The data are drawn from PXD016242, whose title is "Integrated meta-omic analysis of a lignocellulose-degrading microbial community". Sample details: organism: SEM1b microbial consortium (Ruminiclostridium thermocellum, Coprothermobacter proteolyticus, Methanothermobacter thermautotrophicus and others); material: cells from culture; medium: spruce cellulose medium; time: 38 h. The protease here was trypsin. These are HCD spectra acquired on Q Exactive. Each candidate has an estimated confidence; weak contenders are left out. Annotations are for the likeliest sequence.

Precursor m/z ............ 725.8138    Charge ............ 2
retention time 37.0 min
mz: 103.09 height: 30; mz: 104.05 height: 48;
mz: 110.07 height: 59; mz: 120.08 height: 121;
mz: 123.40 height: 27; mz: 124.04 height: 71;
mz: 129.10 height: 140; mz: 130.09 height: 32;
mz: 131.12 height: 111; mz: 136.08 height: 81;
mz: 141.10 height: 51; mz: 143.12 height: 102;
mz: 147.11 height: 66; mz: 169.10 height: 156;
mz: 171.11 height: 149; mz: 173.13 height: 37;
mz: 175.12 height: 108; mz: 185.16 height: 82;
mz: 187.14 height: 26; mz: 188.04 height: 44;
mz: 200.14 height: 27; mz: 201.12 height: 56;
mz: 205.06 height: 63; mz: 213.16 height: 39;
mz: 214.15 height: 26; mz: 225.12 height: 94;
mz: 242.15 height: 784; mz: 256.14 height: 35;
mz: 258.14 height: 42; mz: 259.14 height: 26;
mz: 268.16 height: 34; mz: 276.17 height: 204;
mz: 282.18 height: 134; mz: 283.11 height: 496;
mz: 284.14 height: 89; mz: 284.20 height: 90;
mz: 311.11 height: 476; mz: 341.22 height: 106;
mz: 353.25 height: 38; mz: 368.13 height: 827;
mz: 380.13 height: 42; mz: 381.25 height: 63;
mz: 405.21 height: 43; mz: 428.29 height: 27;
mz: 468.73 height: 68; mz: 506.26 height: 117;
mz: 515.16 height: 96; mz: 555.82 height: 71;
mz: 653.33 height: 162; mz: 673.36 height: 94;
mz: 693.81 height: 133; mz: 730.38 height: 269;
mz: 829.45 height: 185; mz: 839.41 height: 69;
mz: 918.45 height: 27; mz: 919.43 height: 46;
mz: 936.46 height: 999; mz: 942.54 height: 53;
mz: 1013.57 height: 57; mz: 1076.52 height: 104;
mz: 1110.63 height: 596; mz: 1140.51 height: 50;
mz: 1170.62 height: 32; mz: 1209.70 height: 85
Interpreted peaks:
| m/z | ion |
|---|---|
| 175.12 | y1 +R |
| 276.17 | y2 +T |
| 405.21 | y3 +E |
| 506.26 | y4 +T |
| 653.33 | y5 +F |
| 839.41 | y6 +W |
| 936.46 | y7 +P |
| 468.73 | y7++ |
| 1140.51 | y9 +GM[Oxidation] |
| 311.11 | b2 +M[Dioxidation]F |
| 368.13 | b3 +G |
| 515.16 | b4 +M[Oxidation] |
| 259.14 | y2-NH3 |
| 918.45 | y7-H2O |
| 919.43 | y7-NH3 |
| 1076.52 | y9-CH4SO |
| 283.11 | a2 |
| 693.81 | precursor-CH4SO++ |
| 205.06 | internal GM[Oxidation] |
| 256.14 | internal PW-CO |
| 284.14 | internal PW |
| 104.05 | imm M |
| 120.08 | imm F |
Rank 1: M[Dioxidation]FGM[Oxidation]PWFTETR [0.85]
Modified residues: dioxidation on M1 and oxidation on M4 | Formula: C65H91N15O19S2 | Calculated mass: 1449.6057 Da | Precursor mass error: +5.1 ppm | Bonds covered: 9 of 10 | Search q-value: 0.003 | Source protein: Extracellular solute-binding protein family 1 (Cthe_1020, A3DE73) | Protein positions: 155-165 | Taxon: Acetivibrio thermocellus | Measured neutral mass: 1449.613 Da | Residues whose order the peaks leave open: M1-F2